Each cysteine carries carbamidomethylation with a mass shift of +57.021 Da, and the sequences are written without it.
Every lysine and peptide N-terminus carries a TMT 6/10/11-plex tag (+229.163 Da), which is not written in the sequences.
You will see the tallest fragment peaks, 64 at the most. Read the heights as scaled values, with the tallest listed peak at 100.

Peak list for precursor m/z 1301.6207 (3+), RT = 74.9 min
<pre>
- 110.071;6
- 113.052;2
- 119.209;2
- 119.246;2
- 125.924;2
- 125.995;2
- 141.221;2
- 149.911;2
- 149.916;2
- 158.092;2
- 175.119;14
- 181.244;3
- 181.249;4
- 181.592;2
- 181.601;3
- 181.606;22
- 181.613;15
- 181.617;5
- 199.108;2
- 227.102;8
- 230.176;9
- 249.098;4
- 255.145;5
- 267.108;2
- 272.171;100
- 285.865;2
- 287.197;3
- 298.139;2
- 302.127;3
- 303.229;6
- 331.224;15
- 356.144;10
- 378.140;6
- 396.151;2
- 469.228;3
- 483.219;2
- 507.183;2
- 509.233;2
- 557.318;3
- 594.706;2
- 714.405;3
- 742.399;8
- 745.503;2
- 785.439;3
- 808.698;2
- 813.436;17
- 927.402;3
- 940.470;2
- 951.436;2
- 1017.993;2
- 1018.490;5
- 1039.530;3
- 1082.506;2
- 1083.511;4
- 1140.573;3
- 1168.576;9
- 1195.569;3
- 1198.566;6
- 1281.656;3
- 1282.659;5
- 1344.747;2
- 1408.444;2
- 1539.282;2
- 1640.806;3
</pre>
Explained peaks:
175.119 y1 +R
272.171 y2 +P
1198.566 y11
331.224 b1 +T
557.318 b3 +PE
742.399 b5 +GQ
813.436 b6 +A
1039.530 b8 +PE
1168.576 b9 +E
1281.656 b10 +I
1640.806 b13 +IMD
1017.993 b16^2+ +QHE
1082.506 b17^2+ +E
158.092 y1-17
255.145 y2-17
1083.511 y10-18
303.229 a1
714.405 a5
785.439 a6
1140.573 a9
199.108 int PE-28
227.102 int PE
249.098 int HE-18
267.108 int HE
298.139 int APE
356.144 int PEE
378.140 int HEE-18
396.151 int HEE
469.228 int PEEI
483.219 int PEGQA
110.071 imm. H
1018.490 b16^2+ isotope
Proposed peptide: TPEGQAPEEIIMDQHEEIEAVEPEASAEQVDPR
P(correct): 0.90
Mods: only the fixed ones | Calculated monoisotopic mass: 3901.8367 Da | Mass error: +0.9 ppm | Cleavages seen: 13 of 32 | Source protein: Protein GrpE (grpE, Q7ABI1) | Measured neutral mass: 3901.840 Da

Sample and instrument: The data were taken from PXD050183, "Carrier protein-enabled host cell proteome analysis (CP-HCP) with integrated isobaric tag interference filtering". Species: Escherichia coli. Sample details: strain: DH5-alpha; material: cell lysate digest; medium: LB broth. Digestion was done with trypsin. Precursors were fragmented using HCD; instrument: Orbitrap Fusion.